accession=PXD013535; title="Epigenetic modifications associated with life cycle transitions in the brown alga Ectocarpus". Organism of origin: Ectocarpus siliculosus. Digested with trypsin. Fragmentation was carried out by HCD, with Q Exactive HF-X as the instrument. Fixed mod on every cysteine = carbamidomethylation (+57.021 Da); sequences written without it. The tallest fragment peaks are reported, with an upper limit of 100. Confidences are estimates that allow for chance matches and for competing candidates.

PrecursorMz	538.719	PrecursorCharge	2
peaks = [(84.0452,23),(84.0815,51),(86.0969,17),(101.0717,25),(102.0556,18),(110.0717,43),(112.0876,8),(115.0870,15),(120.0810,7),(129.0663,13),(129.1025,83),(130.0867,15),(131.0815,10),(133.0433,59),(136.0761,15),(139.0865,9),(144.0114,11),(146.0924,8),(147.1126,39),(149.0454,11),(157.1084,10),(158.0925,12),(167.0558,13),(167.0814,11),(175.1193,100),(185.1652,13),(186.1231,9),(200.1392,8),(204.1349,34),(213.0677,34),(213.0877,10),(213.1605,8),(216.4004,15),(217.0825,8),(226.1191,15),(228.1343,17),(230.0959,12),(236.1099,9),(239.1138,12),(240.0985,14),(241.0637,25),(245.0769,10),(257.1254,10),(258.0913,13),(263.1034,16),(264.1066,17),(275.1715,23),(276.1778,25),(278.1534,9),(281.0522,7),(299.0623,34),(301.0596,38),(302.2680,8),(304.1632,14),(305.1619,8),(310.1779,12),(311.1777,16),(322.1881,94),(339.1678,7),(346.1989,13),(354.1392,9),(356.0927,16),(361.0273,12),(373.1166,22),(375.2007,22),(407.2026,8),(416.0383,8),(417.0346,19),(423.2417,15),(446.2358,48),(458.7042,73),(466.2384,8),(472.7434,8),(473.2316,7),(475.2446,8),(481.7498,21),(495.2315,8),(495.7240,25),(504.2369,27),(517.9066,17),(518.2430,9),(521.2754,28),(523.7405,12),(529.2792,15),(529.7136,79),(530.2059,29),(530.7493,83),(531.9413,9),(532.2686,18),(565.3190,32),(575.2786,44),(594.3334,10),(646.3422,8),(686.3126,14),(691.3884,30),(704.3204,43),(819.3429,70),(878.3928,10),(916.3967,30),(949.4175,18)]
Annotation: 175.12 = y1, 304.16 = y2, 375.20 = y3, 446.24 = y4, 575.28 = y5, 704.32 = y6, 819.34 = y7, 916.40 = y8, 458.70 = y8²⁺, 258.09 = b2, 373.12 = b3, 157.11 = y1-H2O, 158.09 = y1-NH3, 686.31 = y6-H2O, 133.04 = a1, 230.10 = a2, 529.71 = parent-H2O²⁺, 530.21 = parent-NH3²⁺, 84.05 = E-H2O immonium, 102.06 = E immonium, 112.09 = R-NH3 immonium
Best match: CPDEEAAER [99%]
Modified residues: only the fixed ones
Chemical formula: C41H65N13O19S
Calculated monoisotopic mass: 1075.4240 Da
Bond coverage: 8 of 8
Protein match: chorismate synthase (Esi_0031_0082, D8LKW5)
Position in protein: 228-236
Protein's organism: Ectocarpus siliculosus
Residues the ladder does not order: none